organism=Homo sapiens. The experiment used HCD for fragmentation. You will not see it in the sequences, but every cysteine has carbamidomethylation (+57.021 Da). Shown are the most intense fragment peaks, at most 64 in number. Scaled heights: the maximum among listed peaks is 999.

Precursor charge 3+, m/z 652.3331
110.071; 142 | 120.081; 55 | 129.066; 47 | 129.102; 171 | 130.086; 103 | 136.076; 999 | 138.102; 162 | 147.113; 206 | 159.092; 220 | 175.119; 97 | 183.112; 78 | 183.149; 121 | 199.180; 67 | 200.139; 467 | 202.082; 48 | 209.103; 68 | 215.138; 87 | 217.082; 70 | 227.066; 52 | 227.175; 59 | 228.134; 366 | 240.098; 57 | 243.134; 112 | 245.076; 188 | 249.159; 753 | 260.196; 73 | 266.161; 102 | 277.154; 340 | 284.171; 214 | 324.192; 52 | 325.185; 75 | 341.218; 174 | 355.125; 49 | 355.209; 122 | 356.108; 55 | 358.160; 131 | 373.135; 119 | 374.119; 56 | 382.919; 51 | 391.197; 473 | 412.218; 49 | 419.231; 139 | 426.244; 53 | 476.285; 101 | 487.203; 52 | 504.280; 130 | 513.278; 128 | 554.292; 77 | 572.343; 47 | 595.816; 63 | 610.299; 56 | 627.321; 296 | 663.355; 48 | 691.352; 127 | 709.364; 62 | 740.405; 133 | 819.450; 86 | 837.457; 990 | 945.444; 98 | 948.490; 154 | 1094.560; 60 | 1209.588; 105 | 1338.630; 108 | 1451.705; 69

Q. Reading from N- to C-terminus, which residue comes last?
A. Residue: lysine (K).

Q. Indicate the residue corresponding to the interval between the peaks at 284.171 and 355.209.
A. The step is 71.038; alanine (A) has residue mass 71.037 and matches it.

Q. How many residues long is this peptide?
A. It contains 17 residues.

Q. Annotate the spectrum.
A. 147.113 -> y(1) +K, 284.171 -> y(2) +H, 355.209 -> y(3) +A, 426.244 -> y(4) +A, 513.278 -> y(5) +S, 627.321 -> y(6) +N, 740.405 -> y(7) +L, 837.457 -> y(8) +P, 419.231 -> y(8) 2+, 1094.560 -> y(10) +EQ, 1209.588 -> y(11) +D, 1338.630 -> y(12) +E, 1451.705 -> y(13) +L, 277.154 -> b(2) +YL, 391.197 -> b(3) +N, 504.280 -> b(4) +I, 129.102 -> y(1)-H2O, 130.086 -> y(1)-NH3, 266.161 -> y(2)-H2O, 610.299 -> y(6)-NH3, 819.450 -> y(8)-H2O, 948.490 -> y(9)-NH3, 249.159 -> a(2), 476.285 -> a(4), 199.180 -> int. IL-CO, 200.139 -> int. LN-CO, 202.082 -> int. NS, 209.103 -> int. AH, 215.138 -> int. LE-CO, 217.082 -> int. ED-CO, 227.066 -> int. ED-H2O, 227.175 -> int. IL, 228.134 -> int. LN, 243.134 -> int. LE, 245.076 -> int. ED, 325.185 -> int. PLN, 341.218 -> int. LNI, 355.125 -> int. DEQ-H2O, 356.108 -> int. EDE-H2O, 358.160 -> int. LED, 373.135 -> int. DEQ, 374.119 -> int. EDE, 412.218 -> int. PLNS, 487.203 -> int. LEDE, 554.292 -> int. PLNSAA, 110.071 -> H immonium, 136.076 -> Y immonium

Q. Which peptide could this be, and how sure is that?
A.
#1 YLNILEDEQPLNSAAHK (confident, 99%)

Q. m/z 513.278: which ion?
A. It is y(5) at m/z 513.278: the last 5 residues (SAAHK), charge 1+.

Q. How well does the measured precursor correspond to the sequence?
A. The calculated value is m/z 652.3338, and the resulting error is -1.1 ppm.